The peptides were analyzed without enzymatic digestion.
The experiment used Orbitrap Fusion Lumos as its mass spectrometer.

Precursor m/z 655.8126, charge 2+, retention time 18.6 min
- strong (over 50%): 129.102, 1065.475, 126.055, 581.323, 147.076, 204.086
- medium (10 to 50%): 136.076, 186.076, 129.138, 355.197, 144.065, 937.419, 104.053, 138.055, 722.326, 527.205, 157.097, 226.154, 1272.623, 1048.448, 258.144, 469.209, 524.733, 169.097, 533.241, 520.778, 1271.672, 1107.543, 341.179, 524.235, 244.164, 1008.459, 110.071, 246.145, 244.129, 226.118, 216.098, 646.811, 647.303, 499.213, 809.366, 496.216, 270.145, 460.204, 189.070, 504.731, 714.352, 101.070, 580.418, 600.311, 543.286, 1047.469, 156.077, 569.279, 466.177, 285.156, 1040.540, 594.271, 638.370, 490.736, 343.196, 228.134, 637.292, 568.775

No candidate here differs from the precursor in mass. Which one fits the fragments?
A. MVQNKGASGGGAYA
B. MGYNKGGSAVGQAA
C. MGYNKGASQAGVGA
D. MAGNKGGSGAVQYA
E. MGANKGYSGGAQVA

C

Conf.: 99%
Interpreted peaks:
1065.475,b11
147.076,y2
136.076,imm Y
937.419,b9
104.053,imm M
722.326,b7
1048.448,b11-NH3
469.209,b9++
524.733,b11-NH3++
533.241,b11++
524.235,b11-H2O++
1008.459,b10
246.145,y3
216.098,int. GAS
646.811,precursor-H2O++
647.303,precursor-NH3++
809.366,b8
496.216,b10-NH3++
460.204,b9-H2O++
189.070,b2
504.731,b10++
101.070,imm Q
1047.469,b11-H2O
466.177,b4
285.156,y4-H2O
594.271,b5
228.134,y3-H2O